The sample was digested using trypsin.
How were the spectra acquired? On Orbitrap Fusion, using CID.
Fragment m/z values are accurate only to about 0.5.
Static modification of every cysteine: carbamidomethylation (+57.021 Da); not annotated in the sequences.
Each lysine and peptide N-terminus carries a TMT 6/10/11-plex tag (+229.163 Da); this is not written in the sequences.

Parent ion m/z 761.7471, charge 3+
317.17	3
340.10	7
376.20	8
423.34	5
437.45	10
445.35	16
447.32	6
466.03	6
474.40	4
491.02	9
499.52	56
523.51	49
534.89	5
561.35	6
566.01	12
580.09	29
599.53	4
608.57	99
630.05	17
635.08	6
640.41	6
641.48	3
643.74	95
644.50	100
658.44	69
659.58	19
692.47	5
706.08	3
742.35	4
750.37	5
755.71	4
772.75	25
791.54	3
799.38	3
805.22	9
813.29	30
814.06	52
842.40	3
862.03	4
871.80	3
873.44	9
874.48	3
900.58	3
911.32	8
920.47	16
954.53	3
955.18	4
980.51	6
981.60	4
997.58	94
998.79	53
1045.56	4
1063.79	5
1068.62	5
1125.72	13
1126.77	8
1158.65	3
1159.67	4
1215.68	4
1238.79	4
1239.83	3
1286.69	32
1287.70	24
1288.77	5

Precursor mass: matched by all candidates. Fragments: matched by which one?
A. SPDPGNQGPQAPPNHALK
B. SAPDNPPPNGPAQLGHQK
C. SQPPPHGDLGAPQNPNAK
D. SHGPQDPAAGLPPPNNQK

C
Match counts for b and y ions: 4 for A, 5 for B, 32 for C and 5 for D.

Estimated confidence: 99%
Fragment matches:
* 376.20 = y1
* 447.32 = y2
* 561.35 = y3
* 658.44 = y4
* 772.75 = y5
* 900.58 = y6
* 997.58 = y7
* 499.52 = y7^2
* 1068.62 = y8
* 534.89 = y8^2
* 1125.72 = y9
* 1238.79 = y10
* 706.08 = y12^2
* 920.47 = y16^2
* 317.17 = b1
* 445.35 = b2
* 873.44 = b6
* 437.45 = b6^2
* 1045.56 = b8
* 523.51 = b8^2
* 1158.65 = b9
* 580.09 = b9^2
* 1215.68 = b10
* 608.57 = b10^2
* 1286.69 = b11
* 643.74 = b11^2
* 692.47 = b12^2
* 813.29 = b14^2
* 862.03 = b15^2
* 954.53 = b17^2
* 640.41 = y4-H2O
* 911.32 = y16-H2O^2 or y16-NH3^2
* 659.58 = y4 isotope
* 874.48 = b6 isotope
* 1126.77 = y9 isotope
* 1239.83 = y10 isotope
* 1287.70 = b11 isotope